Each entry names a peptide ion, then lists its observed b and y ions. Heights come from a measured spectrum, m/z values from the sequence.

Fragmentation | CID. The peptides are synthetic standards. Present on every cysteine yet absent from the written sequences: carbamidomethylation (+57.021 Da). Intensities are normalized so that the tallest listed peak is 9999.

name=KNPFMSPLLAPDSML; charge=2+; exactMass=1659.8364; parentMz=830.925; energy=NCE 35
# ProductMz | I(rel) | ion
487.27 | 100 | b(4)
562.25 | 6498 | y(5)
618.31 | 1700 | b(5)
633.29 | 5097 | y(6)
656.34 | 100 | b(12)^2
699.86 | 1000 | b(13)^2
705.34 | 1400 | b(6)
746.38 | 600 | y(7)
765.38 | 3501 | b(14)^2
802.39 | 400 | b(7)
915.48 | 1000 | b(8)
956.51 | 1800 | y(9)
1028.56 | 6201 | b(9)
1043.54 | 2400 | y(10)
1099.60 | 9999 | b(10)
1174.58 | 300 | y(11)
1311.68 | 300 | b(12)
1398.71 | 300 | b(13)
1418.71 | 700 | y(13)
END

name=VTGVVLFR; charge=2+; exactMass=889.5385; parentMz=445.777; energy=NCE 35
# ProductMz | I(rel) | ion
175.12 | 200 | y(1)
201.12 | 2900 | b(2)
258.14 | 500 | b(3)
322.19 | 1300 | y(2)
357.21 | 3100 | b(4)
396.24 | 500 | y(7)^2
435.27 | 2300 | y(3)
456.28 | 800 | b(5)
534.34 | 7001 | y(4)
569.37 | 900 | b(6)
633.41 | 500 | y(5)
690.43 | 9999 | y(6)
716.43 | 200 | b(7)
791.48 | 1100 | y(7)
END

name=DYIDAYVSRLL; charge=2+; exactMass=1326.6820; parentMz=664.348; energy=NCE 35
# ProductMz | I(rel) | ion
245.19 | 1932 | y(2)
279.10 | 568 | b(2)
392.18 | 454 | b(3)
401.29 | 2159 | y(3)
488.32 | 2954 | y(4)
507.21 | 454 | b(4)
525.30 | 227 | y(9)^2
542.26 | 9433 | b(9)^2
578.25 | 1250 | b(5)
587.39 | 2614 | y(5)
598.80 | 9999 | b(10)^2
741.31 | 1817 | b(6)
750.45 | 1590 | y(6)
821.49 | 454 | y(7)
840.38 | 1477 | b(7)
927.41 | 1250 | b(8)
936.51 | 1477 | y(8)
1049.60 | 341 | y(9)
1083.51 | 7729 | b(9)
1196.59 | 1363 | b(10)
END

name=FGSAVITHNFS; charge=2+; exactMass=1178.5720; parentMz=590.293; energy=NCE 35
# ProductMz | I(rel) | ion
205.10 | 408 | b(2)
253.12 | 816 | y(2)
292.13 | 612 | b(3)
363.17 | 1020 | b(4)
367.16 | 204 | y(3)
409.21 | 204 | y(7)^2
444.73 | 1837 | y(8)^2
462.23 | 3674 | b(5)
464.24 | 1428 | b(9)^2
488.25 | 1020 | y(9)^2
504.22 | 1837 | y(4)
516.76 | 408 | y(10)^2
537.77 | 9999 | b(10)^2
575.32 | 1837 | b(6)
605.27 | 4284 | y(5)
676.37 | 612 | b(7)
718.35 | 9389 | y(6)
813.43 | 1632 | b(8)
817.42 | 4082 | y(7)
888.46 | 1020 | y(8)
927.47 | 2654 | b(9)
975.49 | 1837 | y(9)
1032.51 | 408 | y(10)
1074.54 | 816 | b(10)
END